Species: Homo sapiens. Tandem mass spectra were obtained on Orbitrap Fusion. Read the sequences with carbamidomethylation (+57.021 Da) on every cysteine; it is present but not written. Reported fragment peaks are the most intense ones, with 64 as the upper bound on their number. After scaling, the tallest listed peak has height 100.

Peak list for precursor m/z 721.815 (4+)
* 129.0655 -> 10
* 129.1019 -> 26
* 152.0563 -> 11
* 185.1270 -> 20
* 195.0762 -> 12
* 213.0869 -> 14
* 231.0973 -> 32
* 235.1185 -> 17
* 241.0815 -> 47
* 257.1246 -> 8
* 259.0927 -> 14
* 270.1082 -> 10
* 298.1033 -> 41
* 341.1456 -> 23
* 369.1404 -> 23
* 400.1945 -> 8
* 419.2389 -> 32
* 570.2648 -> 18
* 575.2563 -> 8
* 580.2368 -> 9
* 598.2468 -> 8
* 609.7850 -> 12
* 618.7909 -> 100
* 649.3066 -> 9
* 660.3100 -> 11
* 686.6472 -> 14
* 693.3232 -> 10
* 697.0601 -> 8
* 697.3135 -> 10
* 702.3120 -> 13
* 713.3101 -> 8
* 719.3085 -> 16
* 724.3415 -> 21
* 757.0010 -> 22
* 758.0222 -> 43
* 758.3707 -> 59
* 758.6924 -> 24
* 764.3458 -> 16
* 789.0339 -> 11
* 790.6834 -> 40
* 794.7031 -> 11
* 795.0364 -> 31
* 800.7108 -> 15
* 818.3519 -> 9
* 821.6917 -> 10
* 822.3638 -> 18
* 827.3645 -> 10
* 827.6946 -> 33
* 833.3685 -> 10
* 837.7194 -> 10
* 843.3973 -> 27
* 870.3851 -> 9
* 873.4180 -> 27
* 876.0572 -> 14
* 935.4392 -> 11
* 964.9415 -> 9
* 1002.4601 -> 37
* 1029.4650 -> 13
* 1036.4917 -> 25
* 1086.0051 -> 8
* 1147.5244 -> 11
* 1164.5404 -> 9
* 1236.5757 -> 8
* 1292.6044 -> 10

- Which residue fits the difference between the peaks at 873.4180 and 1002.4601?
  The distance between the peaks is 129.0421, which fits the residue mass of glutamate (E), 129.0426.

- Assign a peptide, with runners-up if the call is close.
  EEGAQTLEEDR[Label:13C(6)15N(4)]AQT[Phospho]PHEDGGPQPHR[Label:13C(6)15N(4)]
Conf.: very strong

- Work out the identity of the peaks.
  y(11)++	618.79
b(2)-H2O	241.08
b(3)-H2O	298.10
y(20)+++	790.68
y(9)	1002.46
y(3)	419.24
a(2)	231.10
y(8)	873.42
b(4)-H2O	369.14
y(19)+++	757.00
y(13)-H3PO4++	724.34
y(1)	185.13
y(10)++	570.26
int PH	235.12
y(18)+++	719.31
y(23)+++	876.06
b(2)	259.09
y(18)-H3PO4++	1029.47
y(11)-H2O++	609.79
y(12)-H3PO4++	660.31
y(21)+++	833.37
int GA	129.07
y(17)-H3PO4++	964.94
y(11)	1236.58
b(6)-H2O	598.25
y(19)-H3PO4++	1086.01
int GAQ	257.12